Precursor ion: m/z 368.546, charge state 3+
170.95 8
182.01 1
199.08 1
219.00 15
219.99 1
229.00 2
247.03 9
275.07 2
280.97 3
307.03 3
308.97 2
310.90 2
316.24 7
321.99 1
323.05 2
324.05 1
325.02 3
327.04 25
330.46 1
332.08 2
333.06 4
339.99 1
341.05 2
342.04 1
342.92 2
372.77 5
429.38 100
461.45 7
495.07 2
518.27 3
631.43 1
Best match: DMLILNRTK
Estimated confidence: 0.99
Runners-up: n/a
Formula: C47H86N14O14S; Calculated mass: 1102.6169 Da; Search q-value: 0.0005; Protein's organism: Schizosaccharomyces pombe
Peak annotations:
* 518.27 = y4
* 316.24 = y5(2+)
* 372.77 = y6(2+)
* 429.38 = y7(2+)
* 495.07 = y8(2+)
* 247.03 = b2
* 219.00 = a2

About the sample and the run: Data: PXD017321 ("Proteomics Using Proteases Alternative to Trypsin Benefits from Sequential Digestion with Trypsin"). Source species: Schizosaccharomyces pombe OY26. The study compares proteases alternative to trypsin (elastase, AspN, GluC, chymotrypsin, proteinase K), alone or in sequential digestion with trypsin, for protein identification and sequence coverage in fission yeast whole cell lysates. The runs deposited here are replicate digests of one lysate with AspN or GluC. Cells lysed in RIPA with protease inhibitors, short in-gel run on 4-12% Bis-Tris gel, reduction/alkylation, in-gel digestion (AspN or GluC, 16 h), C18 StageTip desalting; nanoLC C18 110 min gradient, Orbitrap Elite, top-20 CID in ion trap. Conditions of this sample: strain: oy26; material: whole cell lysate; extract: in-gel digest with AspN. Proteolytic enzyme: Asp-N. Mass spectrometer: LTQ Orbitrap Elite. Fragmentation method: CID. MS2 resolution: low (0.5 m/z tolerance).